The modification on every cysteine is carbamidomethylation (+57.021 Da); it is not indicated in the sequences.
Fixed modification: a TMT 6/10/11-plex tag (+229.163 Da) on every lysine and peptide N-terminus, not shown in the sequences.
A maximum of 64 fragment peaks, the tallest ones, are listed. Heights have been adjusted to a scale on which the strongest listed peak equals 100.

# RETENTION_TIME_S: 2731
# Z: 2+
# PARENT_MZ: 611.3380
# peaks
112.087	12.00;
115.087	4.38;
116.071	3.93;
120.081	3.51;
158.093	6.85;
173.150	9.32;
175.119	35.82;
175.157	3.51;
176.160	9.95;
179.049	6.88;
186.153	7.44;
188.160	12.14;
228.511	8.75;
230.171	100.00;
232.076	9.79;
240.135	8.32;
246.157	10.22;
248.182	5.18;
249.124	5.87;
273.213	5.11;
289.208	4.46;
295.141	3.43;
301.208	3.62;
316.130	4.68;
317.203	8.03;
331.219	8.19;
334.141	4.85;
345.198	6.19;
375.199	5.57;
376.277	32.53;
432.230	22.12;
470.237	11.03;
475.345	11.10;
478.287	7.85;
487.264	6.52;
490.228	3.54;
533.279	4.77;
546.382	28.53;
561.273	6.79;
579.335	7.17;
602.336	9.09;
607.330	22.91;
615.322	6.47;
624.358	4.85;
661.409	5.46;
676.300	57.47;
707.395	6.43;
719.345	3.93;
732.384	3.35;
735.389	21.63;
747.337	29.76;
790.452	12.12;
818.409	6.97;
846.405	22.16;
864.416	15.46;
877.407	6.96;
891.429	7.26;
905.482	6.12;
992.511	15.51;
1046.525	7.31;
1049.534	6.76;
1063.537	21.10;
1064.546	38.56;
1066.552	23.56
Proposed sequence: SDEDAVK
Conf.: 99%
Modified residues: only the fixed ones
Molecular formula: C46[13C]8H90N10[15N]2O19
Calculated mass: 1220.6654 Da
Precursor error: -3.3 ppm
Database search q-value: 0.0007
Species: Saccharomyces cerevisiae
Precursor neutral mass: 1220.661 Da
Ion assignments: 376.277 (y1+), 475.345 (y2+), 546.382 (y3+), 661.409 (y4+), 790.452 (y5+), 905.482 (y6+), 317.203 (b1+), 432.230 (b2+), 561.273 (b3+), 676.300 (b4+), 747.337 (b5+), 846.405 (b6+), 289.208 (a1+), 533.279 (a3+), 719.345 (a5+), 818.409 (a6+), 602.336 (p-H2O++), 230.171 (tag ion)

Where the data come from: The sample comes from Saccharomyces cerevisiae. Conditions of this sample: strain: BY4743 (diploid); material: isolated nuclei. The protein sample was treated with trypsin for digestion. The experiment used Q Exactive as its mass spectrometer.